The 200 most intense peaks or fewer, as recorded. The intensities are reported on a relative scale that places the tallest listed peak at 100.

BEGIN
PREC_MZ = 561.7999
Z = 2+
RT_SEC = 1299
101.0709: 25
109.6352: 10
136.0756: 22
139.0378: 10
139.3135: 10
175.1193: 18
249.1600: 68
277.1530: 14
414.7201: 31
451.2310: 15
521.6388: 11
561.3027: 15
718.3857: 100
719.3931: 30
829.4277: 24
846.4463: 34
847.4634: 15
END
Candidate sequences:
1. YIQPAVFER | 99%
PTMs: none; Molecular formula: C53H79N13O14; Precursor error: -1.5 ppm; Explained intensity: 84%; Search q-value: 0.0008; Precursor neutral mass: 1121.585 Da
What each peak is:
ion	m/z
y1	175.12
y3	451.23
y6	718.39
y7	846.45
b2	277.15
y7-NH3	829.43
y7-H2O++	414.72
a2	249.16
immonium Q	101.07
immonium Y	136.08
y6 M+1	719.39

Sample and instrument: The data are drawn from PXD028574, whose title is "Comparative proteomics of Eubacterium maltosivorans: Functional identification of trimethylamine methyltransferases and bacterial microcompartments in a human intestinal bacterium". Material from Eubacterium maltosivorans was analysed. The sample: material: cells; medium: basal medium with 2.5 g/L peptone and 2.5 g/L yeast extract; time: late exponential phase. Digestion of the proteins employed trypsin. These are HCD spectra acquired on Orbitrap Exploris 480.